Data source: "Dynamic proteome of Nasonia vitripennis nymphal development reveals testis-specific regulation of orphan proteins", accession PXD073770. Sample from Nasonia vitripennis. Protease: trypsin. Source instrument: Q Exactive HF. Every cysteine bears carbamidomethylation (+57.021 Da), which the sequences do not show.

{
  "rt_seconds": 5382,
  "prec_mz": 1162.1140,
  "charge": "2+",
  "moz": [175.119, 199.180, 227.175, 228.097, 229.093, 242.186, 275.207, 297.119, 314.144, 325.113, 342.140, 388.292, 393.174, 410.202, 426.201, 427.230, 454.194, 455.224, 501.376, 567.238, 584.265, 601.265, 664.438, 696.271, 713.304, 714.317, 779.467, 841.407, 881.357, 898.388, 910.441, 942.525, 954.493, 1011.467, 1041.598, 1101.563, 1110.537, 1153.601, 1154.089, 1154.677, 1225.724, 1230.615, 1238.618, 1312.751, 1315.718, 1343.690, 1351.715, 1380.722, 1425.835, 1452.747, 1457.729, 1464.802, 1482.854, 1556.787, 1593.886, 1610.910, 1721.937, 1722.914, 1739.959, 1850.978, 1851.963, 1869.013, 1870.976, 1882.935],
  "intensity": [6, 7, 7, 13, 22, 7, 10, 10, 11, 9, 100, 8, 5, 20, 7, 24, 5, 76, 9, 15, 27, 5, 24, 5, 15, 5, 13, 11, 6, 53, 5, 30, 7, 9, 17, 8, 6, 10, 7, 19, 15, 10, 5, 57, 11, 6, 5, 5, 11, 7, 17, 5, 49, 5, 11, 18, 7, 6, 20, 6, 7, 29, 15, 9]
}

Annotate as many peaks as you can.
y2 (275.21) | y3 (388.29) | y4 (501.38) | y5 (664.44) | y6 (779.47) | y7 (942.53) | y8 (1041.60) | y9 (1154.68) | y10 (1225.72) | y11 (1312.75) | y12 (1425.84) | y13 (1482.85) | y14 (1610.91) | y15 (1739.96) | y16 (1869.01) | b2 (228.10) | b3 (342.14) | b4 (455.22) | b5 (584.27) | b6 (713.30) | b8 (898.39) | b9 (1011.47) | y14-NH3 (1593.89) | y15-H2O (1721.94) | y15-NH3 (1722.91) | y16-H2O (1850.98) | y16-NH3 (1851.96) | b3-NH3 (325.11) | b5-NH3 (567.24) | b8-NH3 (881.36) | a3 (314.14) | a4 (427.23) | parent-NH3++ (1153.60) | int(LL-CO) (199.18) | int(LL) (227.18) | int(NN) (229.09) | int(LK) (242.19)

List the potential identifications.
[+42.0106]-ANNIEEQGISALVYDYLLKK (almost certain, 99%)

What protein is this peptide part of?
Uncharacterized protein (100117990, A0A7M7HCH8), residues 2 to 21.